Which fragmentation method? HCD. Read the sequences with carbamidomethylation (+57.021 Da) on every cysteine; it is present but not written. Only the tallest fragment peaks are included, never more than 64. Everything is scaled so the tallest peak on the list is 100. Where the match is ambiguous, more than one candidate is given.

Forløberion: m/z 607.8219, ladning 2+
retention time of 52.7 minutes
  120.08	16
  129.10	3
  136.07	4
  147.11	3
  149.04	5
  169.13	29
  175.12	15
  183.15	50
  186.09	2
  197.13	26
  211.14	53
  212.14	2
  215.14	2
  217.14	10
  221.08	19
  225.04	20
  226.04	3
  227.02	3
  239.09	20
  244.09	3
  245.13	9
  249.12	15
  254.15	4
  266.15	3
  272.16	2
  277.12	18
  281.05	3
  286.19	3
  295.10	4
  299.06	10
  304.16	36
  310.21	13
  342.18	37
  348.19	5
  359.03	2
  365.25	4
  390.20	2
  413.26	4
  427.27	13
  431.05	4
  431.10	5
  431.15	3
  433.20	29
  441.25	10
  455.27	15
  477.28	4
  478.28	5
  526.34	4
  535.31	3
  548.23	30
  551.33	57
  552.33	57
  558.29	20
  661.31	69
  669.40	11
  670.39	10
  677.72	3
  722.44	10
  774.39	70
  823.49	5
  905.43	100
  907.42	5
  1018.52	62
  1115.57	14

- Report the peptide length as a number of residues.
  Its length is 10 residues.

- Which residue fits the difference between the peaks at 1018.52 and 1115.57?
  Between the peaks lies a gap of 97.05, matching proline (P), for which the residue mass is 97.05.

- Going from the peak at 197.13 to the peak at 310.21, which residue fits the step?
  The residue matching the gap of 113.08 is leucine or isoleucine (L/I), residue mass 113.08.

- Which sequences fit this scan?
  1) VPLMILDEER [0.99]

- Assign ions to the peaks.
  169.13 a2, 175.12 y1, 183.15 internal-PL-CO, 197.13 b2, 211.14 internal-PL, 217.14 internal-LM-CO, 245.13 internal-LM, 304.16 y2, 310.21 b3, 342.18 internal-PLM, 413.26 a4, 433.20 y3, 441.25 b4, 455.27 internal-PLMI, 548.23 y4, 558.29 y9++, 661.31 y5, 774.39 y6, 905.43 y7, 1018.52 y8, 1115.57 y9

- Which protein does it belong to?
  Securin (PTTG1, O95997), residues 144 to 153; number of other genes with the same peptide: 1.

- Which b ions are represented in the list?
  b2, b3 and b4.

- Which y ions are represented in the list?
  y1, y2, y3, y4, y5, y6, y7, y8 and y9.

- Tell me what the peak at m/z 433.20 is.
  The peak at m/z 433.20 is the ion y3, which here means the last 3 residues (EER), charge 1+.